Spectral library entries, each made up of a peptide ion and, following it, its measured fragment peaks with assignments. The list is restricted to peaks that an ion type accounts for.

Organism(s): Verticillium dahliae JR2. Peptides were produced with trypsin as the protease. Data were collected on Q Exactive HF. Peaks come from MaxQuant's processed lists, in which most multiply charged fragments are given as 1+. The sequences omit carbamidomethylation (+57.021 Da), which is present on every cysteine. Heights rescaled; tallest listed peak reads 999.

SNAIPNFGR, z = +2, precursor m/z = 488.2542
70.066   69 P immonium, 86.097   168 L/I immonium, 120.081   62 F immonium, 174.088   16 a2, 175.119   51 y1
185.056   40 b2-NH3, 202.082   547 b2, 212.103   48 internal PN, 245.125   21 a3, 255.107   15 b3-H2O
273.119   715 b3, 359.171   14 internal PNF, 379.212   12 y3, 476.223   11 y4-NH3, 493.247   16 y4
573.281   36 y5-NH3, 590.305   999 y5, 703.385   69 y6, 774.423   94 y7
Chance of being right: 99%